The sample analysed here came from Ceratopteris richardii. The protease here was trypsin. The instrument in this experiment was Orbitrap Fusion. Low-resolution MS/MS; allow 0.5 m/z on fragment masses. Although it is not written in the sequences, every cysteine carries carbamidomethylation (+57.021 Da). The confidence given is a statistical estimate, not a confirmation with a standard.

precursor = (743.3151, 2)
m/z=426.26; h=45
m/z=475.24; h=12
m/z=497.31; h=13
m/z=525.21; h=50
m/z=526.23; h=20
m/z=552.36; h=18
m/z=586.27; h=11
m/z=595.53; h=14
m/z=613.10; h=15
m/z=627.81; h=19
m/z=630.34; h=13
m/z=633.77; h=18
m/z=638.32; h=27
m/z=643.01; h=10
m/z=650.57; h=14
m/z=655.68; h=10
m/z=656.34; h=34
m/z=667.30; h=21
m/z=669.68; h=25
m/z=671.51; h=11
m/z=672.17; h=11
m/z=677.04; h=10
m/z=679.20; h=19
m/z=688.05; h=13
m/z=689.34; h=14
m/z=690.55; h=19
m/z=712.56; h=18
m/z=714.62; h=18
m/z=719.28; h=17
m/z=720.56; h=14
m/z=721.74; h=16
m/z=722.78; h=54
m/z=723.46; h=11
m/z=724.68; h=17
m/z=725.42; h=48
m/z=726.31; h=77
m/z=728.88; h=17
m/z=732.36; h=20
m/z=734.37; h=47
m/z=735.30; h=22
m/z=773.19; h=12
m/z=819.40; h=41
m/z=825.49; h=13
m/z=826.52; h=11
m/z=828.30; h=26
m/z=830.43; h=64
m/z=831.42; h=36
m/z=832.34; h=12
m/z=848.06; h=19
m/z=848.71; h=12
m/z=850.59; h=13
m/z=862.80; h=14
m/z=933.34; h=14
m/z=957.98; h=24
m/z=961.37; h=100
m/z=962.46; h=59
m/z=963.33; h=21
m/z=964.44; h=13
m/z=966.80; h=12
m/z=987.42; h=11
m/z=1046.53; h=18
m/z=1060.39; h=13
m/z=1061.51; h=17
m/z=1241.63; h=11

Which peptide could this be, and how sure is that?
[Gln->pyro-Glu]-QGQEVMYDFEEK
Confidence in the match: 99%

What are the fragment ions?
ion	m/z
y7	961.37
y6	830.43
y7 M+1	962.46
b5	525.21
parent-H2O 2+	734.37
b4	426.26
b7	819.40
y6 M+1	831.42
b6	656.34
b6-H2O	638.32
y5	667.30
b5 M+1	526.23
y4	552.36
y9 2+	595.53
y11 2+	688.05
a5	497.31
y8	1060.39

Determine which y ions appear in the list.
y4, y5, y6, y7, y8, y9 and y11.